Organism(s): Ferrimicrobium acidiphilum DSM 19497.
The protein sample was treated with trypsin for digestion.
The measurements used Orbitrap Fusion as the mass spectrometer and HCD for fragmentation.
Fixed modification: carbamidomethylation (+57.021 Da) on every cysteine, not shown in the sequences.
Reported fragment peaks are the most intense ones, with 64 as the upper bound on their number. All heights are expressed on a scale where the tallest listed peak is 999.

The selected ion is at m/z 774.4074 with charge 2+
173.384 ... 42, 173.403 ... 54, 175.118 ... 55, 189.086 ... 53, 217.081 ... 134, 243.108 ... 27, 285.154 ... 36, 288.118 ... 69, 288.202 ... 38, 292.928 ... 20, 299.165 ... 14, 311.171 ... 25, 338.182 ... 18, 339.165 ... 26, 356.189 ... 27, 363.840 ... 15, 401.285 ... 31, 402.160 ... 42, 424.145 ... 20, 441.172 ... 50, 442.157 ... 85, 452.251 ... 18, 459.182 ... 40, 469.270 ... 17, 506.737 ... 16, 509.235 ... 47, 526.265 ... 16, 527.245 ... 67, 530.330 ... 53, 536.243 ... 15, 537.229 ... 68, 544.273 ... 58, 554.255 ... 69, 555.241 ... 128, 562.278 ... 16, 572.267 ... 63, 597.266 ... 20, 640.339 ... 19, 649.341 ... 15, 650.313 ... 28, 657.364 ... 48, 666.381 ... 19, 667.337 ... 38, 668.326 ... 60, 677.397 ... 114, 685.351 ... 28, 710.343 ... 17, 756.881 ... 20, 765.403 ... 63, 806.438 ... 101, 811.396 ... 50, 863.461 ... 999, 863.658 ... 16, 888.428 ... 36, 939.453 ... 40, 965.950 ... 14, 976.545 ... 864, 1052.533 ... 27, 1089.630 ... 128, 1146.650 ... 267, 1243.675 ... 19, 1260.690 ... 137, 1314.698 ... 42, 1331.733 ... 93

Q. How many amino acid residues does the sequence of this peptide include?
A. Residues: 14.

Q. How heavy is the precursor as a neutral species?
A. The m/z less the proton mass (1.00728), all multiplied by 2, is 1546.800 Da.

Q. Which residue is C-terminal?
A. R, that is, arginine.

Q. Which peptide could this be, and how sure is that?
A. SEANGLLGEFELIR
Confidence: 99%
Other candidates: n/a

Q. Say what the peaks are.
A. 175.118 is y1; 288.202 is y2; 401.285 is y3; 530.330 is y4; 677.397 is y5; 806.438 is y6; 863.461 is y7; 976.545 is y8; 1089.630 is y9; 1146.650 is y10; 1260.690 is y11; 1331.733 is y12; 217.081 is b2; 288.118 is b3; 402.160 is b4; 459.182 is b5; 572.267 is b6; 685.351 is b7; 1243.675 is y11-NH3; 1314.698 is y12-NH3; 657.364 is y12-H2O 2+; 441.172 is b5-H2O; 442.157 is b5-NH3; 554.255 is b6-H2O; 555.241 is b6-NH3; 667.337 is b7-H2O; 668.326 is b7-NH3; 189.086 is a2; 544.273 is a6; 765.403 is prec-H2O 2+; 243.108 is internal ANG; 285.154 is internal NGL

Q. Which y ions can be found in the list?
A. y1, y2, y3, y4, y5, y6, y7, y8, y9, y10, y11 and y12.

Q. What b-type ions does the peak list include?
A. b2, b3, b4, b5, b6 and b7.